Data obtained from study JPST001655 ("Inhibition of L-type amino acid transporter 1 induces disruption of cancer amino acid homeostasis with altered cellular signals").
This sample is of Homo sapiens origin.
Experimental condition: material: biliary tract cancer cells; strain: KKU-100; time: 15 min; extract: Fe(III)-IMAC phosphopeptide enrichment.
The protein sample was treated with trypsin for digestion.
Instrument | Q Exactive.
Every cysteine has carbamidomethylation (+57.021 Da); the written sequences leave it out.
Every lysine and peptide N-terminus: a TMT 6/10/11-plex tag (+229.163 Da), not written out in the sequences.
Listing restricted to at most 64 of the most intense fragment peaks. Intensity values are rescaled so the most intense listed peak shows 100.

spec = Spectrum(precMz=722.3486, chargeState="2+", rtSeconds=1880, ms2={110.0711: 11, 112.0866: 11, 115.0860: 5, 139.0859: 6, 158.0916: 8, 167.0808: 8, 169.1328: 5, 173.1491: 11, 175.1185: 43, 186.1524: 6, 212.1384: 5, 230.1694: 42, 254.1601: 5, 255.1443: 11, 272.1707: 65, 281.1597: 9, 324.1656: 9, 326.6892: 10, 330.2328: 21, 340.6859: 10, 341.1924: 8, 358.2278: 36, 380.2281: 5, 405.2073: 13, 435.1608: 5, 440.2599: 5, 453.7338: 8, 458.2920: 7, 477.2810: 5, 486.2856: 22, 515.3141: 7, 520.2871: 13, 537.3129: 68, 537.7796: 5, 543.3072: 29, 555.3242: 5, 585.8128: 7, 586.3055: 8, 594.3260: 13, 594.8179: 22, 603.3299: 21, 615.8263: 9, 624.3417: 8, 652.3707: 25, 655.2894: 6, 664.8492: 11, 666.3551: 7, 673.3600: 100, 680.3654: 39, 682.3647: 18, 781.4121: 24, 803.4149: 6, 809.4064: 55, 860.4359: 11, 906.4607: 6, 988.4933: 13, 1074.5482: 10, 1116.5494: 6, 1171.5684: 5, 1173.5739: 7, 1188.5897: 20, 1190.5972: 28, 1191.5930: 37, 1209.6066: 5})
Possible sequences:
1) QQGHEPVS(ph)PR | confident, 99%
PTMs: phosphorylation on S8 | Error: -3.0 ppm | Matched intensity: 68% | Bond coverage: 8 of 9 | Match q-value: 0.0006 | From protein: WW domain-containing adapter protein with coiled-coil (WAC, Q9BTA9) | Measured neutral mass: 1442.683 Da | Residues whose order the peaks leave open: V7-S8
Assigned peaks:
673.36: p-H3PO4^2
537.31: y5-H3PO4
272.17: y2
809.41: b5
175.12: y1
230.17: whole tag
680.37: b4
358.23: b1
543.31: b3
652.37: a4
781.41: a5
486.29: b2
330.23: a1
405.21: b5^2
988.49: b7-NH3
112.09: immonium R-NH3
860.44: y8-H3PO4
255.14: y2-NH3
110.07: immonium H
1074.55: b8-H3PO4
341.19: y3-H3PO4
453.73: b6^2
158.09: y1-NH3
586.31: b9-H3PO4^2
458.29: a2
666.36: y6-H3PO4
515.31: a3
803.41: y7-H3PO4
906.46: b6
537.78: b8-H3PO4^2
440.26: y4-H3PO4
254.16: y2-H2O